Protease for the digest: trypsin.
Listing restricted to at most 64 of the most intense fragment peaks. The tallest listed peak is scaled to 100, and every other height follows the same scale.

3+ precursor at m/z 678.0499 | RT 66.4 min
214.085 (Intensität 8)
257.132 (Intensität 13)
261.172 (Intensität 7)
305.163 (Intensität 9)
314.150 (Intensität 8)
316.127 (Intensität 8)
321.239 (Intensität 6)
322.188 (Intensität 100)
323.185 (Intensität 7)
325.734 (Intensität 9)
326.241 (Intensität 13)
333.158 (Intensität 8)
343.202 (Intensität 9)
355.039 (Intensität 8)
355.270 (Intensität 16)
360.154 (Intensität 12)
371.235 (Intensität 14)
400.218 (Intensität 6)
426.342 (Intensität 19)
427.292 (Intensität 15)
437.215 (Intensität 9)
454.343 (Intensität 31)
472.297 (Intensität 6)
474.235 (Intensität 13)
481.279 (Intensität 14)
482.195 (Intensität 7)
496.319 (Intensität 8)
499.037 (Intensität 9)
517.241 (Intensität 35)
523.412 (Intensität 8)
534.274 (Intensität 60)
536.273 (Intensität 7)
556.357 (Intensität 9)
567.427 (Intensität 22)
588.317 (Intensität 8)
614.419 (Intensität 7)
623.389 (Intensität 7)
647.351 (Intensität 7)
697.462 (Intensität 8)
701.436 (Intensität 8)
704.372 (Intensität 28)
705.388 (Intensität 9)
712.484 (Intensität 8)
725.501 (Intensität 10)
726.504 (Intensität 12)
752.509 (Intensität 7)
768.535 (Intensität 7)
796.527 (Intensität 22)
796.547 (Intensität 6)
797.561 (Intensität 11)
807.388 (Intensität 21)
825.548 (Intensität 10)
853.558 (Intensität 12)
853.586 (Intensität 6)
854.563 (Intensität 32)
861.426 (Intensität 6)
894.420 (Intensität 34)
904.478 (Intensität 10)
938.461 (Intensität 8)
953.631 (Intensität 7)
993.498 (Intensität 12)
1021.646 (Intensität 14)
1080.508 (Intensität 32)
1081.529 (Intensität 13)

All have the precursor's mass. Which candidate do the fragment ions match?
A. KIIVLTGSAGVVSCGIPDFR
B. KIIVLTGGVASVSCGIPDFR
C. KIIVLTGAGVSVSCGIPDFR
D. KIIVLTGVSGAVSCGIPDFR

The answer is C, KIIVLTGAGVSVSCGIPDFR.

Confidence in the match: very high
Peak identities:
y2-NH3 305.163
y2 322.188
b6-H2O^2 325.734
internal LTGA 343.202
b3 355.270
internal VLTG 371.235
internal IVLT 427.292
y3 437.215
b4 454.343
y4-NH3 517.241
y4 534.274
b5 567.427
y5 647.351
y6 704.372
b7 725.501
a8 768.535
b8 796.527
y7 807.388
b9 853.558
y8 894.420
y9 993.498
b11-H2O 1021.646
y10 1080.508